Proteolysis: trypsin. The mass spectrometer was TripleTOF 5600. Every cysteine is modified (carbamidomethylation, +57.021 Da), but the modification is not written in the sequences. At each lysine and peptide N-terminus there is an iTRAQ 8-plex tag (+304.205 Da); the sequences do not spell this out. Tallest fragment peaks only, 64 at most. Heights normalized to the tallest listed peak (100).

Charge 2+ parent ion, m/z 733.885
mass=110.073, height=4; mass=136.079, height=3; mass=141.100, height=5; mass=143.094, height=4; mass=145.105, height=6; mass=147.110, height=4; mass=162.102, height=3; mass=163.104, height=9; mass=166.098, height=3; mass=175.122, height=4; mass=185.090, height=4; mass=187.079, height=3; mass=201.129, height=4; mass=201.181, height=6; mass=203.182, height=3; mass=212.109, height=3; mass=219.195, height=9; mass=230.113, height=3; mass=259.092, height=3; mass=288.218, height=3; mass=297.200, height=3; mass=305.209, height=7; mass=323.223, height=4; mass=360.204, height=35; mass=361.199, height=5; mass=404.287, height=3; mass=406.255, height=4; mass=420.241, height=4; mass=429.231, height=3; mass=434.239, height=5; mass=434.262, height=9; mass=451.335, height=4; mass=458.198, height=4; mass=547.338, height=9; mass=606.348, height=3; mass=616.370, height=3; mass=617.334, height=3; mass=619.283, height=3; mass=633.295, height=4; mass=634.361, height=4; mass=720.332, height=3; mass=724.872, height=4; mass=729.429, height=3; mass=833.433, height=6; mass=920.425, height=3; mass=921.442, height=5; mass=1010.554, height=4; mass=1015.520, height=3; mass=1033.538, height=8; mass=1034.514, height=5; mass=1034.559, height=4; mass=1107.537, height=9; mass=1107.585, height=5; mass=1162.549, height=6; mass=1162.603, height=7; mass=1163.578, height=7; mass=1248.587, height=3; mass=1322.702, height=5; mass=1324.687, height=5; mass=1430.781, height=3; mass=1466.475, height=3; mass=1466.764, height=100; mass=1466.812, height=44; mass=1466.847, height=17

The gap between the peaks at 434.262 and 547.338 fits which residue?
The observed gap, 113.076, agrees with the residue mass of leucine or isoleucine (L/I), 113.084.

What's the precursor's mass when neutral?
It comes to 1465.755 Da, via (m/z − 1.00728) × 2.

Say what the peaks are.
175.122 (y1) | 360.204 (y4) | 406.255 (a1) | 434.262 (b1) | 458.198 (y5-NH3) | 547.338 (b2) | 616.370 (b3-H2O) | 633.295 (y7) | 634.361 (b3) | 720.332 (y8) | 724.872 (precursor-H2O(2+)) | 920.425 (y10) | 1015.520 (y11-H2O) | 1033.538 (y11) | 1107.585 (b8)

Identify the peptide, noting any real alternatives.
ELSLSTGN(deam)AGGR - confident, 99%

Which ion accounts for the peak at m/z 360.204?
That's y4 at m/z 360.204, in other words the last 4 residues (AGGR), charge 1+.

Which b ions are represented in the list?
b1, b2, b3 and b8.